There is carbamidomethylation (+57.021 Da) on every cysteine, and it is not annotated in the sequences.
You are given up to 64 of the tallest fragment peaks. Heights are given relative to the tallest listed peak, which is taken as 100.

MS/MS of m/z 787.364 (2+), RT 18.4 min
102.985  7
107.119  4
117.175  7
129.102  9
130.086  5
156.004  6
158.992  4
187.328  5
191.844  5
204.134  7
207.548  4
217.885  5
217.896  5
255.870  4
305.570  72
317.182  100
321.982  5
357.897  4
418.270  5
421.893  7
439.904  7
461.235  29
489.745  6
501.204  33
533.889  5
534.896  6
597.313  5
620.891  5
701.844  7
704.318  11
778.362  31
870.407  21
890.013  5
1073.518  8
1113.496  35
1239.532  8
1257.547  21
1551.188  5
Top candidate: GDRGDAGP(+15.99)KGADGSP(+15.99)GK
Match probability: 0.30
Competing matches: none close
Interpreted peaks:
102.985  7 "n/a"
107.119  4 "n/a"
117.175  7 "n/a"
129.102  9 "y1-H2O"
130.086  5 "y1-NH3"
156.004  6 "n/a"
158.992  4 "n/a"
187.328  5 "n/a"
191.844  5 "n/a"
204.134  7 "y2"
207.548  4 "n/a"
217.885  5 "n/a"
217.896  5 "n/a"
255.870  4 "n/a"
305.570  72 "n/a"
317.182  100 "y3"
321.982  5 "n/a"
357.897  4 "n/a"
418.270  5 "n/a"
421.893  7 "n/a"
439.904  7 "n/a"
461.235  29 "y5"
489.745  6 "n/a"
501.204  33 "b5"
533.889  5 "n/a"
534.896  6 "n/a"
597.313  5 "n/a"
620.891  5 "n/a"
701.844  7 "n/a"
704.318  11 "y8"
778.362  31 "precursor-H2O(2+)"
870.407  21 "b9"
890.013  5 "n/a"
1073.518  8 "y12"
1113.496  35 "b12"
1239.532  8 "b14-H2O"
1257.547  21 "b14"
1551.188  5 "n/a"

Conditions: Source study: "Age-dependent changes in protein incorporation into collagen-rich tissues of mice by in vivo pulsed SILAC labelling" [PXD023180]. Species: Mus musculus. Male mice were fed a heavy-lysine SILAC diet for 3-week pulses at different ages (weaning to 7 weeks, with or without a 3-week light chase; 12–15 weeks; 42–45 weeks). The study measured new protein incorporation into cartilage, bone, skin and plasma to follow proteome turnover during skeletal growth and ageing. The sample: treatment: pulsed SILAC heavy lysine diet. Cleaved with trypsin. Peptides were fragmented with HCD.